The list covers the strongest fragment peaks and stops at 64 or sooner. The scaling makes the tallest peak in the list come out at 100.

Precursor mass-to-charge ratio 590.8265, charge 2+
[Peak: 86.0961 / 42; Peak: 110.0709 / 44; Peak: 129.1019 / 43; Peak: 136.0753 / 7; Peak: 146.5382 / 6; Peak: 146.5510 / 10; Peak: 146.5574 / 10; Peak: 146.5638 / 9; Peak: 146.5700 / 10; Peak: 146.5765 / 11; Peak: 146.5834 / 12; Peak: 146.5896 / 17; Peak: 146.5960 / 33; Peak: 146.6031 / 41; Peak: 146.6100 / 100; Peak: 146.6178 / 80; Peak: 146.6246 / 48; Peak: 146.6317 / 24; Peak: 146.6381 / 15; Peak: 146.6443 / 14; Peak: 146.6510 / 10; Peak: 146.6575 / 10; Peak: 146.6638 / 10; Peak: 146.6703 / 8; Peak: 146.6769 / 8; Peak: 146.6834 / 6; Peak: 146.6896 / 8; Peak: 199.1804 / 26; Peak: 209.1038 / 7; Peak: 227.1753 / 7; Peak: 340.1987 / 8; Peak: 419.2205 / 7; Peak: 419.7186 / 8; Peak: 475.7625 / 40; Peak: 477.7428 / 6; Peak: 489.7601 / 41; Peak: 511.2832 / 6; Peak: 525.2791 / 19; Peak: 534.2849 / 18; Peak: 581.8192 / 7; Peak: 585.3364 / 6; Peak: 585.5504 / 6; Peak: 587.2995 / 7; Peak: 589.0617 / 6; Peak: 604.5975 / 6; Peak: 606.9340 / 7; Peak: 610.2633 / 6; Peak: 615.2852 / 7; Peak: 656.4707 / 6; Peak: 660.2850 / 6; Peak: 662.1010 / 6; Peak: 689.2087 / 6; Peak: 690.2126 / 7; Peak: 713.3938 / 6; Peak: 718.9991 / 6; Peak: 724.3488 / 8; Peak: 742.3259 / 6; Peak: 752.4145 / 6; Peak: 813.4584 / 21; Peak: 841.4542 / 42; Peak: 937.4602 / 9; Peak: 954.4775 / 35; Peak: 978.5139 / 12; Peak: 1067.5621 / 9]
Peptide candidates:
1. ILSDRQQHAL (confidence 0.99)
PTMs: none
Calculated mass: 1179.6360 Da
Mass error: +2.1 ppm
Backbone bonds with an ion: 8 of 9
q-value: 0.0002
Protein: Transformation/transcription domain-associated protein (TRRAP, Q9Y4A5)
Observed mass: 1179.638 Da
Residues the ladder does not order: S3-D4
Assignments: 86.10 imm L/I, 110.07 imm H, 199.18 a2, 227.18 b2, 340.20 y3, 477.74 y8^2, 489.76 b8^2, 525.28 b9^2, 534.28 y9^2, 581.82 precursor-18^2, 585.34 b5, 713.39 b6, 752.41 y6, 813.46 a7, 841.45 b7, 954.48 y8, 978.51 b8, 1067.56 y9

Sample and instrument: Organism(s): Homo sapiens. Undigested sample; no protease applied. Note that the data were acquired on Orbitrap Fusion with HCD fragmentation.